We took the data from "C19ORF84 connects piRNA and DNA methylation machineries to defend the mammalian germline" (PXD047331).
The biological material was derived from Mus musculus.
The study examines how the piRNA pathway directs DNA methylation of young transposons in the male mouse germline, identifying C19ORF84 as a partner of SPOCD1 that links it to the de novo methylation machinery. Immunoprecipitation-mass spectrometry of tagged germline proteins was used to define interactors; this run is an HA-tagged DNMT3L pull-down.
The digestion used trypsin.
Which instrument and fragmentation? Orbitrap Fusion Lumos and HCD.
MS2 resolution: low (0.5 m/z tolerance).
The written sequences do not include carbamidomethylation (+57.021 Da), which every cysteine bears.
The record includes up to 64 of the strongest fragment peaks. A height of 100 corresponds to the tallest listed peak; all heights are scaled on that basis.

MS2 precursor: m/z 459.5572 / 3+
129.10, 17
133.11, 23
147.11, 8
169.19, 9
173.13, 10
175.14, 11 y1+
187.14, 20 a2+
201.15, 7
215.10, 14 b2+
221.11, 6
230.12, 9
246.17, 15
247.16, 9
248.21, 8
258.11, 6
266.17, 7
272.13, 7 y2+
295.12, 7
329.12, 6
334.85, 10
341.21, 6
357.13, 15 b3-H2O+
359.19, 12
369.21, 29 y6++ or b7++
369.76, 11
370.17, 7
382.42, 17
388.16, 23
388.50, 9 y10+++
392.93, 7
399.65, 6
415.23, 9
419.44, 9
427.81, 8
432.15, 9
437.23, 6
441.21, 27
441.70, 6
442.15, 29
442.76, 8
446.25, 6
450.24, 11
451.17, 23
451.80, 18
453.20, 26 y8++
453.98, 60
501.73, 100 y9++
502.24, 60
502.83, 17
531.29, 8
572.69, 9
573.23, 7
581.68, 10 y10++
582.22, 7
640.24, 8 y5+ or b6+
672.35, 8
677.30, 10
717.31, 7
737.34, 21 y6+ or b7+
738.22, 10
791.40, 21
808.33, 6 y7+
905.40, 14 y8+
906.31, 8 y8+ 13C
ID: LTCPPAPCAHPR
Confidence in the match: 0.99
Elemental formula: C58H93N19O16S2 | Error: +0.6 ppm | Bond coverage: 6 of 11 | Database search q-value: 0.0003 | Source protein: Kielin/chordin-like protein (Kcp, Q3U492) | Location: 704-715 | Taxon: Mus musculus | Measured neutral mass: 1375.650 Da